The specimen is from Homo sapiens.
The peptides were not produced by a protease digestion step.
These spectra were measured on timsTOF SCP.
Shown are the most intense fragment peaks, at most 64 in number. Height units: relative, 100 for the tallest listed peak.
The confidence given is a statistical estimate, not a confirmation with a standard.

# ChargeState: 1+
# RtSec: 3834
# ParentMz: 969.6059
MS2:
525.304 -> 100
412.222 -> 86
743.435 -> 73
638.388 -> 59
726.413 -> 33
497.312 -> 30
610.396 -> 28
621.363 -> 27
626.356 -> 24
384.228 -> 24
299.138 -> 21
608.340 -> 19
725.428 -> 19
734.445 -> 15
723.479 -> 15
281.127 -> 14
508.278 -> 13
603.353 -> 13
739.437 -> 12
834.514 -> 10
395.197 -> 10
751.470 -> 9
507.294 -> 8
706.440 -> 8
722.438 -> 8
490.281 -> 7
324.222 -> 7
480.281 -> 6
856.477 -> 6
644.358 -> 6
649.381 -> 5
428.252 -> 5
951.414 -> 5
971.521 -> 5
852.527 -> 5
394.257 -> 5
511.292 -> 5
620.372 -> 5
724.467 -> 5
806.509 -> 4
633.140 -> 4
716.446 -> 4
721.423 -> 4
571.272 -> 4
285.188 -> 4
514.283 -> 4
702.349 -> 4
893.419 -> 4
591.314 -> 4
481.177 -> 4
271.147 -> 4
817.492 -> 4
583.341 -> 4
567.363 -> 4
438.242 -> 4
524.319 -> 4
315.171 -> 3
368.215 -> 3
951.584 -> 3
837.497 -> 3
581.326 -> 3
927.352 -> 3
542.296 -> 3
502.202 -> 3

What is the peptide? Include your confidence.
1. ILPSNLLTV | 99%

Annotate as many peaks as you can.
int(PSN-H2O) 281.127, int(PSN) 299.138, int(SNL) 315.171, b3 324.222, int(LPSN) 412.222, int(SNLL) 428.252, a5 497.312, b5-H2O 507.294, b5-NH3 508.278, b5 525.304, a6 610.396, b6-H2O 620.372, b6-NH3 621.363, int(PSNLLT) 626.356, b6 638.388, a7 723.479, y7-H2O 725.428, y7-NH3 726.413, b7-NH3 734.445, y7 743.435, b7 751.470, b8-H2O 834.514, b8 852.527, parent-H2O 951.584

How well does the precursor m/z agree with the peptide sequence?
With a calculated m/z of 969.5979, the error comes to +8.2 ppm.

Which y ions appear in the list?
y7.